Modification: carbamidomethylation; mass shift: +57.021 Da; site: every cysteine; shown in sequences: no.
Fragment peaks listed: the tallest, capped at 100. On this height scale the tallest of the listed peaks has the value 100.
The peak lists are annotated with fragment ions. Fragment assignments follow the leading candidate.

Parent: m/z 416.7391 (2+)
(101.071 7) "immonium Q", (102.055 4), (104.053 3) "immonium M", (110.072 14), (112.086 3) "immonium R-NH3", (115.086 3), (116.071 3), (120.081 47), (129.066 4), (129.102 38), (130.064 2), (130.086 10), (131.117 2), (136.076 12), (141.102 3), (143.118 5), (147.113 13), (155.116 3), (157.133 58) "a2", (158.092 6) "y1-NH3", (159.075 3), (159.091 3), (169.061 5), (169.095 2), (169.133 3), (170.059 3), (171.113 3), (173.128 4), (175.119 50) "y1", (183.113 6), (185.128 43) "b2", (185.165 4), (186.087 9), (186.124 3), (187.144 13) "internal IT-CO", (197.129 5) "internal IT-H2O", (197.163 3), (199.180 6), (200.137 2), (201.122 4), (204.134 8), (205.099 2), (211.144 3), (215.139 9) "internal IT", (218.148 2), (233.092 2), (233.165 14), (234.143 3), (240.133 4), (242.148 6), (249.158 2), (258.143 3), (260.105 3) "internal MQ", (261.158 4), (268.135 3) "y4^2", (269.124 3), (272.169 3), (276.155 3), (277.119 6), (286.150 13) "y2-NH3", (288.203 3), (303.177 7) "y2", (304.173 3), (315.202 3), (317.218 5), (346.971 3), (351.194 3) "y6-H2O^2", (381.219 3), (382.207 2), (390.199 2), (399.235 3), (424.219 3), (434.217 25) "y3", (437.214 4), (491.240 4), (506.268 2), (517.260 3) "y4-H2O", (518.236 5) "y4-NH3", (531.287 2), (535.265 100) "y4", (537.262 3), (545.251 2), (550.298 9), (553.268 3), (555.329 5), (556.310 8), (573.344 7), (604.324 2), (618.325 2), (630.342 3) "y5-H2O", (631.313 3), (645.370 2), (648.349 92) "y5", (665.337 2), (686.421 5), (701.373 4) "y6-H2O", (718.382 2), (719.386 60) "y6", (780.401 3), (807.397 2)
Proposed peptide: LAITMQR
Confidence: 0.99
PTMs: none; Elemental formula: C35H65N11O10S; Theoretical neutral mass: 831.4637 Da; Mass error: -0.0 ppm; Intensity explained: 57%; Order taken from the database: none

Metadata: Taxonomy: Mus musculus. The sample: genotype: wild type; material: spleen; extract: integral membrane fraction (carbonate-extracted); time: adult. Digest: trypsin.